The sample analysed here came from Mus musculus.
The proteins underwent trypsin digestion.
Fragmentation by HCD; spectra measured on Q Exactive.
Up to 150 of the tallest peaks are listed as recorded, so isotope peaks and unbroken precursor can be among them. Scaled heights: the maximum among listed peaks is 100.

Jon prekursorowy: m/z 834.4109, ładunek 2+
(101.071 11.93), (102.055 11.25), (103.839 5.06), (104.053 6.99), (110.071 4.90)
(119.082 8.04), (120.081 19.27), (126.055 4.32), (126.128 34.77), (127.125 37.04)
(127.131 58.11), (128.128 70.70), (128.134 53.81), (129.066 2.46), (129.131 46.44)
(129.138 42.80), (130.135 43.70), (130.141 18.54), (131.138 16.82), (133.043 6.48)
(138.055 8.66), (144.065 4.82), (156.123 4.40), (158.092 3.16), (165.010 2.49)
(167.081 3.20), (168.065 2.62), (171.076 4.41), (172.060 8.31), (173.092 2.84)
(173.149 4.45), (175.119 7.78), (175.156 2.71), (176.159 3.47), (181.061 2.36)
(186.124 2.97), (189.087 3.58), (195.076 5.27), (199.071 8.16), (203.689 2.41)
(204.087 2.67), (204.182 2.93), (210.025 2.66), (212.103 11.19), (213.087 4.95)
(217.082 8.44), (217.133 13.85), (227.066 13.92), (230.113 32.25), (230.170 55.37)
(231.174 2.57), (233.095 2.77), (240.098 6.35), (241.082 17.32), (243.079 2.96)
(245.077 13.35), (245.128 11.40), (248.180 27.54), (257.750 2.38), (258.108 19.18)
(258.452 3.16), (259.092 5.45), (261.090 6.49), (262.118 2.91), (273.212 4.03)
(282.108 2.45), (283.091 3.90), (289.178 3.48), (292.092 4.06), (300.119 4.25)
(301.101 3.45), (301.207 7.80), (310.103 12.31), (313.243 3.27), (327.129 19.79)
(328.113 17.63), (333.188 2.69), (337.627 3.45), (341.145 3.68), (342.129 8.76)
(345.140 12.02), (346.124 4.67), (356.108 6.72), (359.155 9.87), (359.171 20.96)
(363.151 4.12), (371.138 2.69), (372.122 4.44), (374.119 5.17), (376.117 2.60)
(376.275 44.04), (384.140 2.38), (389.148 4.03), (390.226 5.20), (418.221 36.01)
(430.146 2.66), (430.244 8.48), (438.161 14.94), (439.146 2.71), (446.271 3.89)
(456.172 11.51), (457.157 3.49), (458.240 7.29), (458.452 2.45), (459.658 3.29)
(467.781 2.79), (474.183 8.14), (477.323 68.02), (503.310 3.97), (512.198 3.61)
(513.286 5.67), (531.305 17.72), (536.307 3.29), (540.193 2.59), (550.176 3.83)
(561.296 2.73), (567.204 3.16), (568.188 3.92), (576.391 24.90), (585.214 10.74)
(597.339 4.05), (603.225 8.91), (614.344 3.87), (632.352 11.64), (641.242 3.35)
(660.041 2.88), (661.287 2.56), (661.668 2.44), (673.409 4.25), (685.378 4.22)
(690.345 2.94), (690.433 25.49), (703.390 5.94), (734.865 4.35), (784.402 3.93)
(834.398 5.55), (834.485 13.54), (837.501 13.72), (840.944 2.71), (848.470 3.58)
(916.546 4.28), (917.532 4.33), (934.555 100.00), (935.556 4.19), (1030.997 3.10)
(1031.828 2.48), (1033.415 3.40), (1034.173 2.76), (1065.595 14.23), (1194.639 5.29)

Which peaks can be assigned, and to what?
101.071 → Q immonium
102.055 → a1
104.053 → M immonium
120.081 → F immonium
126.128 → reporter
127.125 → reporter
127.131 → reporter
128.128 → reporter
128.134 → reporter
129.131 → reporter
129.138 → reporter
130.135 → reporter
130.141 → reporter
131.138 → reporter
212.103 → int(TQ-H2O)
217.082 → a2
217.133 → int(PF-CO)
227.066 → b2-H2O
230.113 → int(TQ)
230.170 → tag ion
231.174 → tag ion 13C
233.095 → int(EM-CO)
240.098 → int(QE-H2O)
243.079 → int(EM-H2O)
245.077 → b2
245.128 → int(PF)
258.108 → int(QE)
261.090 → int(EM)
262.118 → int(FN)
327.129 → int(DTQ-H2O)
328.113 → b3-H2O
341.145 → int(TQE-H2O)
345.140 → int(DTQ)
346.124 → b3
359.155 → int(TQE)
359.171 → int(PFN)
371.138 → int(QEM-H2O)
376.275 → y1
389.148 → int(QEM)
456.172 → b4-H2O
457.157 → b4-NH3
458.240 → int(PFNV)
467.781 → y6++
474.183 → b4
477.323 → y2
576.391 → y3
585.214 → b5-H2O
603.225 → b5
673.409 → y4-NH3
690.433 → y4
837.501 → y5
916.546 → y6-H2O
917.532 → y6-NH3
934.555 → y6
935.556 → y6 13C
1065.595 → y7
1194.639 → y8

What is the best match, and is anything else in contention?
- EDTQEMPFNVTK(tmt) [very high, 99%]

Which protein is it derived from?
NK13 (Serpinb6b, O08804), residues 182 to 193.

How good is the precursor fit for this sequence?
Calculation gives m/z 834.4110, hence an error of -0.2 ppm.